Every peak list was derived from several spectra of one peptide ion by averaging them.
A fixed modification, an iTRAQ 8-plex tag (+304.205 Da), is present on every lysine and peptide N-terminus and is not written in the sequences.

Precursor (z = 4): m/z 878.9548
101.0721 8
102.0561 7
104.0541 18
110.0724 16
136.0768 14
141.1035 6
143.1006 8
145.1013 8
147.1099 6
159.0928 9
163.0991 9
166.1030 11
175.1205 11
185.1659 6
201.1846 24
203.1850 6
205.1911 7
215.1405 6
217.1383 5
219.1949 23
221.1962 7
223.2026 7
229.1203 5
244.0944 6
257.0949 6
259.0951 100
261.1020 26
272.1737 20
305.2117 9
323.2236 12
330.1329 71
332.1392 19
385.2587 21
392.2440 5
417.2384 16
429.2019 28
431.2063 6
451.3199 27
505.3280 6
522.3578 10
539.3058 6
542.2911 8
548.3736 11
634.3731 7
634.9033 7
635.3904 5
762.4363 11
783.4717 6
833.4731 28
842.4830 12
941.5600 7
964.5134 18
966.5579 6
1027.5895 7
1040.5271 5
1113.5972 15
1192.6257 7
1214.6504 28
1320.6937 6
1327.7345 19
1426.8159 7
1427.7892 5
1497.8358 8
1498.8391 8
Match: SIEQAMLDAGLSAEEASAGAHAAMINFAK (90%)
Formula: C137[13C]14H246N40[15N]2O49S2 | Calculated monoisotopic mass: 3511.7901 Da | Protein match: 5-amino-6-(5-phospho-D-ribitylamino)uracil phosphatase YigB (yigB, P0ADP0) | Protein positions: 79-107 | Organism: Escherichia coli | Order taken from the database: L7-D8, A9-G10, S12-A23, M24-I25, N26-F27
Matched peaks: 451.3199 y1, 522.3578 y2, 783.4717 y4, 1027.5895 y6, 1040.5271 y18(2+), 392.2440 b1, 505.3280 b2, 634.3731 b3, 762.4363 b4, 833.4731 b5, 964.5134 b6, 1192.6257 b8, 1320.6937 b10, 244.0944 int. DAG, 330.1329 int. AEE, 101.0721 imm. Q, 102.0561 imm. E, 104.0541 imm. M, 110.0724 imm. H, 305.2117 intact tag

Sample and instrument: The sample comes from Escherichia coli. Note that fragmentation was by HCD.